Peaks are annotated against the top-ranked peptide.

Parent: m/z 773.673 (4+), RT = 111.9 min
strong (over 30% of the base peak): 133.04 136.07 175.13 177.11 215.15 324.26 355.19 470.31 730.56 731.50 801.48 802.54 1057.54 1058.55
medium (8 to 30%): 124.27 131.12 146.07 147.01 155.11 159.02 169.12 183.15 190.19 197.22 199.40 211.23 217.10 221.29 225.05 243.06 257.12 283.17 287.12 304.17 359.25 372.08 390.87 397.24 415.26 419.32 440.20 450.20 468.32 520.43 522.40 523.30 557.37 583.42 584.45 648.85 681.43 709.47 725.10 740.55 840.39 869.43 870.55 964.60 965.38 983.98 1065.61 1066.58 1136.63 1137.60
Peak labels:
y1+	175.13
y4+	470.31
y5+	583.42
y6+	730.56
y7+	801.48
y8+	964.60
y9+	1065.61
y10+	1136.63
b2+	159.02
b3+	287.12
b4+	415.26
y3-H2O+	355.19
b4-H2O+	397.24
a2+	131.12
imm. Y	136.07
y7+ isotope	802.54
Rank 1: SAQQPTIIYTLTDEAPLLATYAFLPVVR
Certainty: 90%
Not ruled out: -
Modifications: none | Molecular formula: C144H227N33O42 | Matched intensity: 33% | Backbone bonds with an ion: 11 of 27 | Taxon: Mycolicibacterium smegmatis | Neutral mass: 3090.663 Da

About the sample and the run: Species of origin: Mycolicibacterium smegmatis. Experimental condition: material: whole cells; medium: Middlebrook 7H9; time: mid-exponential phase (OD600 0.8); genotype: wild type. Protein digestion was performed with trypsin. Mass spectrometer: Orbitrap Fusion. Fragment m/z values are accurate only to about 0.5.